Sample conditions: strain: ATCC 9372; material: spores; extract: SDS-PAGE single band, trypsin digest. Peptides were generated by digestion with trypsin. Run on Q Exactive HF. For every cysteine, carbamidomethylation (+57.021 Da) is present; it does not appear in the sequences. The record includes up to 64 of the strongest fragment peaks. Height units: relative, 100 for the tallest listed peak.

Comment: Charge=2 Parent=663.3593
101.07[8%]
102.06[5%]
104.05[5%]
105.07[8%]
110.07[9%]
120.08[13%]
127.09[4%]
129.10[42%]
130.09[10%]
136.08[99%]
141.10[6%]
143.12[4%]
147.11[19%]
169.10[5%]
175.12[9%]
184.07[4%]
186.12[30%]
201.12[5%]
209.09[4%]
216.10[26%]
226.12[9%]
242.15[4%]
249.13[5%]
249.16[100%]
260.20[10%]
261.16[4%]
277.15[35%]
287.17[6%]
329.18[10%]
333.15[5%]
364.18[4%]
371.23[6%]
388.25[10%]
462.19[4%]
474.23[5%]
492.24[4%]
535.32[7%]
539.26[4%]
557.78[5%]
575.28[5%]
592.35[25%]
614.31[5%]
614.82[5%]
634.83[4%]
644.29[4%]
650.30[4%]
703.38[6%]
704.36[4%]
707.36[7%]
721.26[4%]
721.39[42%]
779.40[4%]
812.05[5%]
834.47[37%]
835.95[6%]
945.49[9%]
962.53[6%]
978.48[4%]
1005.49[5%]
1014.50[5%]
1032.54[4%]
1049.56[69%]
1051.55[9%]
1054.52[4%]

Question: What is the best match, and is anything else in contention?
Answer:
* YLSQIEGFQLK [near certain]

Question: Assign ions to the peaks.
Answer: y(1) 147.11, y(2) 260.20, y(3) 388.25, y(4) 535.32, y(5) 592.35, y(6) 721.39, y(7) 834.47, y(8) 962.53, y(9) 1049.56, b(2) 277.15, b(3) 364.18, b(4) 492.24, y(1)-H2O 129.10, y(1)-NH3 130.09, y(3)-NH3 371.23, y(6)-H2O 703.38, y(6)-NH3 704.36, y(9)-NH3 1032.54, b(4)-H2O 474.23, a(2) 249.16, internal LS 201.12, internal SQ 216.10, internal QI 242.15, internal LSQ 329.18, internal GFQ 333.15, internal EGFQ 462.19, imm. Q 101.07, imm. E 102.06, imm. F 120.08, imm. Y 136.08